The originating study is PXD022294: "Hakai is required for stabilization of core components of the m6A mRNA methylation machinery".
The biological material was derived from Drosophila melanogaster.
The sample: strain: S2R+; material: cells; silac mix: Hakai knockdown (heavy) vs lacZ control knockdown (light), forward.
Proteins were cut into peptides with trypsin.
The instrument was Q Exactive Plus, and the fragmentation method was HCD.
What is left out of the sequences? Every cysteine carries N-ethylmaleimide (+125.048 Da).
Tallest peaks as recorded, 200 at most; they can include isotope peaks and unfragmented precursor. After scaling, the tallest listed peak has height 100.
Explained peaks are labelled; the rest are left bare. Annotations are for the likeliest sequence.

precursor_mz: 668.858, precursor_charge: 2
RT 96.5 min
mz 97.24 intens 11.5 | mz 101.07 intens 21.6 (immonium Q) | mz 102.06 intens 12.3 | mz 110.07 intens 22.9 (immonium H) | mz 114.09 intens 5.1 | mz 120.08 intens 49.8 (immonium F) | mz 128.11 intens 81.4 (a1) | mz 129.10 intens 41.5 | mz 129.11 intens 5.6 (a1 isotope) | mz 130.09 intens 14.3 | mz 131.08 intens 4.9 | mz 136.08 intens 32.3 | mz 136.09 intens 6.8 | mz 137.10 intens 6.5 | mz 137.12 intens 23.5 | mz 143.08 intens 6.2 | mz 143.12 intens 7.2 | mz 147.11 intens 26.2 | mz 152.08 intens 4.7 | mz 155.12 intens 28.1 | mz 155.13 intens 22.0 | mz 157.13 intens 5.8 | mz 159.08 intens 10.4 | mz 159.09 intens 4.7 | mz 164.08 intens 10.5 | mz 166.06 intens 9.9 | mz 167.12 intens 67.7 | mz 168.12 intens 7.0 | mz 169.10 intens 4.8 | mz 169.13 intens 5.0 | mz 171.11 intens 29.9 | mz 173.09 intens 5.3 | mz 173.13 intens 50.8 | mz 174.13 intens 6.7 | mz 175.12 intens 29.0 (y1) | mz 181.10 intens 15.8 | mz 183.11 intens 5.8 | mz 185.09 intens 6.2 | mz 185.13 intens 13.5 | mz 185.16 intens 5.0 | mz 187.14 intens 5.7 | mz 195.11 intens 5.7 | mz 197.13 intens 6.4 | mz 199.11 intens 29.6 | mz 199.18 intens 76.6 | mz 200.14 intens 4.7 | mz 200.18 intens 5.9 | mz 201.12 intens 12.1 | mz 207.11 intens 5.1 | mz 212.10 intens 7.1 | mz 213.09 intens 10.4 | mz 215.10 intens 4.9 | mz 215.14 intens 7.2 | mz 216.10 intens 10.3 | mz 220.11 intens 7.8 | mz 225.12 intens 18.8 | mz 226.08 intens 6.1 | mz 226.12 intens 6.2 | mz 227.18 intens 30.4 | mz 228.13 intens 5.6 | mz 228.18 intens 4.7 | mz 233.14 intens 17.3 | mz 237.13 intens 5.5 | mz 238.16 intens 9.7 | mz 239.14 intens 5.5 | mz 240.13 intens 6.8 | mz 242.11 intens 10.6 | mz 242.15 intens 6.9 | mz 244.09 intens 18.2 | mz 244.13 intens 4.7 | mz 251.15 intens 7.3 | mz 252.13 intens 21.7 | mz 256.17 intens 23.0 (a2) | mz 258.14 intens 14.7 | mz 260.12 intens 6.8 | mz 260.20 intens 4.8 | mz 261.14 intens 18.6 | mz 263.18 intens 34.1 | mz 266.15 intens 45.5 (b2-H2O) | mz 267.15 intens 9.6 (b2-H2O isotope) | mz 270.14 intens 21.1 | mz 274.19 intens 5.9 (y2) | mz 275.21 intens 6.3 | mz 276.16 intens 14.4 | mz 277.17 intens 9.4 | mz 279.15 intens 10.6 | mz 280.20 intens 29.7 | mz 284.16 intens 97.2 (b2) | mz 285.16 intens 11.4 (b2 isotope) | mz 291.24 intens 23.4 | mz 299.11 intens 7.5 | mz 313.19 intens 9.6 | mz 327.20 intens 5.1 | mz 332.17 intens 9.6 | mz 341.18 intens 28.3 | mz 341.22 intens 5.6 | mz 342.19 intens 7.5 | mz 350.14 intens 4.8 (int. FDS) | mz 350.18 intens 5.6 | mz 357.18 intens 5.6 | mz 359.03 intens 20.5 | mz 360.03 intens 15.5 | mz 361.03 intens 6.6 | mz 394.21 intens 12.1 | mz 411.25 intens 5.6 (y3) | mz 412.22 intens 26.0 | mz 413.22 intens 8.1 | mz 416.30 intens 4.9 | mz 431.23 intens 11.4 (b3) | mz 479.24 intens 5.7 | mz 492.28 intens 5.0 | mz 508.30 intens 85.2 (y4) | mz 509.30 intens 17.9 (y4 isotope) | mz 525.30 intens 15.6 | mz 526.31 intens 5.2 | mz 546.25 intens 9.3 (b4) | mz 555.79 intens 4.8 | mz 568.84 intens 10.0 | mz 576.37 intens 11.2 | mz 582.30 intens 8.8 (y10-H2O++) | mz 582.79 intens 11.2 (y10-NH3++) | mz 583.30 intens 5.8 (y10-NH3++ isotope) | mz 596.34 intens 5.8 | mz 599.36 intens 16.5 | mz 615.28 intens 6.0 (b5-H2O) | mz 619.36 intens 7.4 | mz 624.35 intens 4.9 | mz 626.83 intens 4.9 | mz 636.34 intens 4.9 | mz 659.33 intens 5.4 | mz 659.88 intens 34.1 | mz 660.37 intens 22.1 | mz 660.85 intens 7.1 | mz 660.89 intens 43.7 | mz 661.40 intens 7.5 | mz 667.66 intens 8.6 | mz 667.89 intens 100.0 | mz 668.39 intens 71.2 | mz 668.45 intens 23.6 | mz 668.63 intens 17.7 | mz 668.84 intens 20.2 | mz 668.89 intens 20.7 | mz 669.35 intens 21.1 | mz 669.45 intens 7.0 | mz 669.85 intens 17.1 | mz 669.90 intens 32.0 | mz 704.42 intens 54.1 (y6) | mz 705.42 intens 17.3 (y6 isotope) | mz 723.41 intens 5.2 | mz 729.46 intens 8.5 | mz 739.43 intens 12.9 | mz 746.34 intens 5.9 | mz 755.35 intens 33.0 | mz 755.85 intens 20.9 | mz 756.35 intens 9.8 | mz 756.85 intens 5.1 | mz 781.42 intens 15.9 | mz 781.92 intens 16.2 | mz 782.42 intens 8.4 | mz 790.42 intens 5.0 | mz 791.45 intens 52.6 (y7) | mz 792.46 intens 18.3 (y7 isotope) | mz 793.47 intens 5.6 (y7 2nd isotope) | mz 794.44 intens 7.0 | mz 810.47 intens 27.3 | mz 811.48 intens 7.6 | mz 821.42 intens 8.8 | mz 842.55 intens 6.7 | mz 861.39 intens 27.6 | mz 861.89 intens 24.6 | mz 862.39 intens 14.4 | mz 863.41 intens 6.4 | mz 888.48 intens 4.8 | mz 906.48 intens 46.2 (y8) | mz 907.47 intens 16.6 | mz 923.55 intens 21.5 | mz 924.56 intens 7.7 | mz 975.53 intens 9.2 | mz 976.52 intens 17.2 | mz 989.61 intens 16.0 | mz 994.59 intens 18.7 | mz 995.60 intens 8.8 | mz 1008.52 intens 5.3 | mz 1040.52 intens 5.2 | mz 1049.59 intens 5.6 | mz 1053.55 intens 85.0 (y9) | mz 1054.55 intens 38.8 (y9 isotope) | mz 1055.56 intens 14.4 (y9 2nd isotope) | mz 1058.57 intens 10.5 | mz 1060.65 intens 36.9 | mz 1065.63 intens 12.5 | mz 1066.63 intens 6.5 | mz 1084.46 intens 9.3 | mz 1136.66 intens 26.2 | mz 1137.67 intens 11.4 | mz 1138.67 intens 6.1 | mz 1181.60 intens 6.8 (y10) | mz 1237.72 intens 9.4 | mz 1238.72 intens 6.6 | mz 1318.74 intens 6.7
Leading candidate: [Acetyl]-LQFDSPVPHVR (likely)
Observed mass: 1335.701 Da